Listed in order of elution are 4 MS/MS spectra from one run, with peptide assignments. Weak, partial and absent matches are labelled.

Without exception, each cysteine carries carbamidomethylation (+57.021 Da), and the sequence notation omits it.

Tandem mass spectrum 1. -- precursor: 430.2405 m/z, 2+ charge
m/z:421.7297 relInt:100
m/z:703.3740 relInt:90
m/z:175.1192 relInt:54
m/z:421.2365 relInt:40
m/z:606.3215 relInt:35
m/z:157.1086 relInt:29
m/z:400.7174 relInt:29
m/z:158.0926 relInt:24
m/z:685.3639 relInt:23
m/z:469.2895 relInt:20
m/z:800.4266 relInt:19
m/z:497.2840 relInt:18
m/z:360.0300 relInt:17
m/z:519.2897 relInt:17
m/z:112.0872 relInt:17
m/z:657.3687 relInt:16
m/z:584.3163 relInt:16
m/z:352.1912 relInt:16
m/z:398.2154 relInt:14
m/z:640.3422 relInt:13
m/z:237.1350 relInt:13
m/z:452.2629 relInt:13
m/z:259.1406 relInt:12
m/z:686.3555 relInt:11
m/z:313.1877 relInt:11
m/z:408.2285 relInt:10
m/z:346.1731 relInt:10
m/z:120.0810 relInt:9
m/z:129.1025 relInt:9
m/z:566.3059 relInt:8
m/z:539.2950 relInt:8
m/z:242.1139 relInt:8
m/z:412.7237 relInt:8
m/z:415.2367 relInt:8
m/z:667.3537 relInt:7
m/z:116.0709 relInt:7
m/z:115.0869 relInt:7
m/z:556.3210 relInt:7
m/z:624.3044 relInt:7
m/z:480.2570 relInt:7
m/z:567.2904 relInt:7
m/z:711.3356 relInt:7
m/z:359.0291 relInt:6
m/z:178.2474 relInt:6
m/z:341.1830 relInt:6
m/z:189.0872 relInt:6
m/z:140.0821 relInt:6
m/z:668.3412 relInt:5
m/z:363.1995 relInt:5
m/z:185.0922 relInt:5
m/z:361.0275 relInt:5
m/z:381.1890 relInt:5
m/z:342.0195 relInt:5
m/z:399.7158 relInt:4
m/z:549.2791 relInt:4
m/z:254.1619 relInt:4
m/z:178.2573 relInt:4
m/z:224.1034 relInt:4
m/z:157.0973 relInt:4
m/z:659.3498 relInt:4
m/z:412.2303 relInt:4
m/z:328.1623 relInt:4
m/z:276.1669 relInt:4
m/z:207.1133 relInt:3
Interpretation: no reliable match
Observed mass: 858.466 Da

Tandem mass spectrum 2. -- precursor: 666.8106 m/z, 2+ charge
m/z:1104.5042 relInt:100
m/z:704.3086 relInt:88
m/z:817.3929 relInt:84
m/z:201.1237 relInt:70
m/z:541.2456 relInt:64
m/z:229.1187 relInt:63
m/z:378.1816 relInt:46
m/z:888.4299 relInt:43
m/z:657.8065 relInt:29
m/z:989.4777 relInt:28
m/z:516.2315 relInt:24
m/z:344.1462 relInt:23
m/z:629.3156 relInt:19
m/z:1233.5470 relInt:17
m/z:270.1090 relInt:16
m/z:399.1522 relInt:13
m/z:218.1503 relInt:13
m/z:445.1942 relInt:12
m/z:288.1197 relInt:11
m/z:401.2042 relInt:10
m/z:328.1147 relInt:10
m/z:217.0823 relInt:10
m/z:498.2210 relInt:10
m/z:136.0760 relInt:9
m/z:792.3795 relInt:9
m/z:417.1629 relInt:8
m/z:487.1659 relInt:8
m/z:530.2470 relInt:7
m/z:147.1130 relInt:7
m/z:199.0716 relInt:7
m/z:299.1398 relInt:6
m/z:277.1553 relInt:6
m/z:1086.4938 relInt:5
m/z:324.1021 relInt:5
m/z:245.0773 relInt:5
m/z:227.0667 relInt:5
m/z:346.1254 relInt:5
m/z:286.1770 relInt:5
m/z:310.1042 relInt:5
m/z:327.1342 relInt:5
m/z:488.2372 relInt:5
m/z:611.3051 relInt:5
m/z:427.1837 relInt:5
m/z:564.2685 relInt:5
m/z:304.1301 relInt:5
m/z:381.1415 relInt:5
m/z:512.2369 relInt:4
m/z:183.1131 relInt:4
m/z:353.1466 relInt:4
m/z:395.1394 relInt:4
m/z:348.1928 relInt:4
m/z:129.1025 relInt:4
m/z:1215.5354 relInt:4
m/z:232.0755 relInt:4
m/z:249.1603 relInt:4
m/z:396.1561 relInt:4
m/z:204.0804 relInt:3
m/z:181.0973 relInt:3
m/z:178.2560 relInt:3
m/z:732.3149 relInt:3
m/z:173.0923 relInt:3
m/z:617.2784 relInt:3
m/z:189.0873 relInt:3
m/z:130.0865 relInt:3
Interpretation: no confident match
Observed mass: 1331.607 Da

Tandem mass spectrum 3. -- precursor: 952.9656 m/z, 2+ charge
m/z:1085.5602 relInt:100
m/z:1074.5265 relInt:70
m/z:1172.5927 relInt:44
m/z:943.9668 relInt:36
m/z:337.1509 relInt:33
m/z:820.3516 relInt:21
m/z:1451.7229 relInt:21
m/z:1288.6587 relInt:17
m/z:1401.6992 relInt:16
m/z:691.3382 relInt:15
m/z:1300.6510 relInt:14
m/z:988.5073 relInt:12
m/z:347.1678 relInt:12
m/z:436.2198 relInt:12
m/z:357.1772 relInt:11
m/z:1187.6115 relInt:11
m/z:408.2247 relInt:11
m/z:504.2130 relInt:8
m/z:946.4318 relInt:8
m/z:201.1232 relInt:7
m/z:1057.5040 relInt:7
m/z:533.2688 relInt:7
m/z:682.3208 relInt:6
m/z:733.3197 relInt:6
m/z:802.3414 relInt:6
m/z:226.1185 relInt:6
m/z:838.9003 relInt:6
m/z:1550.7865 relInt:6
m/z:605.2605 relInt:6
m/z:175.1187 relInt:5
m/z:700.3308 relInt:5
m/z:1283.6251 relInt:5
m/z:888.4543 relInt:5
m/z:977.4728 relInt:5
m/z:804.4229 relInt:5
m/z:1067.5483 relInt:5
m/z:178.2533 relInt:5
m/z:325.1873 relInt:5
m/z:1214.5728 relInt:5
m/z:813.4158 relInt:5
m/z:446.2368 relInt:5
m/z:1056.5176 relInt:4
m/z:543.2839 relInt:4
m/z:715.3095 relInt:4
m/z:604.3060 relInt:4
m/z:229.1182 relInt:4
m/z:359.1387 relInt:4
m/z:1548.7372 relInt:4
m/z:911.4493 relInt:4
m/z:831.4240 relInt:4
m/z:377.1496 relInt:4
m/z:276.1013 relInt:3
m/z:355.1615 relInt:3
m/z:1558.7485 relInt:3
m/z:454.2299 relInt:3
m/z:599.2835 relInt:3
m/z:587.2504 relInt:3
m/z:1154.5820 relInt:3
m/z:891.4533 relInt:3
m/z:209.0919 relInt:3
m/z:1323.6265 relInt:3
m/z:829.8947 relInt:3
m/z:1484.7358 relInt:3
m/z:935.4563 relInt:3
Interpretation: EPQVYTLPPSQE[Methyl]E[Methyl]MTK (prob. 0.30)
Observed mass: 1903.917 Da
Marked peaks: 209.0919 b2-18 | 325.1873 internal-PQV | 337.1509 b3-18 | 355.1615 b3 | 436.2198 b4-18 | 454.2299 b4 | 599.2835 b5-18 | 700.3308 b6-18 | 813.4158 b7-18 | 831.4240 b7 | 888.4543 y15(2+) | 911.4493 b8-17 | 943.9668 precursor-18(2+) | 977.4728 y8 | 1056.5176 y9-18 | 1057.5040 y9-17 | 1074.5265 y9 | 1187.6115 y10 | 1288.6587 y11 | 1451.7229 y12 | 1550.7865 y13

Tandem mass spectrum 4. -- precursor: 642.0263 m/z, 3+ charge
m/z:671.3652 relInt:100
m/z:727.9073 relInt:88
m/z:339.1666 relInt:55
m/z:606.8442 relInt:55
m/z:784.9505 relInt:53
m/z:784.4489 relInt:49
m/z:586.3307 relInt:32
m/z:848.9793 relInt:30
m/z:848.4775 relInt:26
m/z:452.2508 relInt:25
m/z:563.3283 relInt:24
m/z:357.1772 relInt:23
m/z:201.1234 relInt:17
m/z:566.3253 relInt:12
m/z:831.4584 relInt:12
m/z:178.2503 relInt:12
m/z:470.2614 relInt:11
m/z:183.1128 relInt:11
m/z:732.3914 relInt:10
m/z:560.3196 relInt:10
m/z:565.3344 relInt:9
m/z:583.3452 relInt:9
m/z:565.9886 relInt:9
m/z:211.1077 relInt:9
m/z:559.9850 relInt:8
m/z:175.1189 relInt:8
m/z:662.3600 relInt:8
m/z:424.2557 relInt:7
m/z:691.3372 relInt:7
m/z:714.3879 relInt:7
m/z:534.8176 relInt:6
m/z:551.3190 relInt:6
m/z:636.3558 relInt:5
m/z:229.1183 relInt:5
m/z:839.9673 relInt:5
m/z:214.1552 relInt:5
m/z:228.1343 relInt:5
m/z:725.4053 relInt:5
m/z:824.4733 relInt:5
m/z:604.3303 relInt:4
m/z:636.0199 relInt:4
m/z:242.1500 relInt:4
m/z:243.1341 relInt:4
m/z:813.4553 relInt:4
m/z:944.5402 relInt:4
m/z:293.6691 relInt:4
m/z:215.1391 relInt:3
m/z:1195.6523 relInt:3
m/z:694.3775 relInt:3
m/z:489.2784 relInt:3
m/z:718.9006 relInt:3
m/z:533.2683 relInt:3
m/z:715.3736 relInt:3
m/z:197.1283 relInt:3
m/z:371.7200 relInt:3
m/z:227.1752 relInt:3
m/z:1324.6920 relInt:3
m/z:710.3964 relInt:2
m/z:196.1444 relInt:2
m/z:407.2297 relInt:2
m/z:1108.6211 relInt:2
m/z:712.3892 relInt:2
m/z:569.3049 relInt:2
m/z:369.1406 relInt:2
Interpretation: no peptide assigned
Observed mass: 1923.057 Da

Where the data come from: Species: Homo sapiens. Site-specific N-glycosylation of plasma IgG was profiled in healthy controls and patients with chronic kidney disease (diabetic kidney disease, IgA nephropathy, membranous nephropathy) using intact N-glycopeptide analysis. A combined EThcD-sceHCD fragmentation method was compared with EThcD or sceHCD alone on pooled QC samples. Sample conditions: material: blood plasma IgG; clinical group: healthy control. Proteins were proteolysed with trypsin. Note that the data were acquired on Orbitrap Fusion Lumos with HCD fragmentation.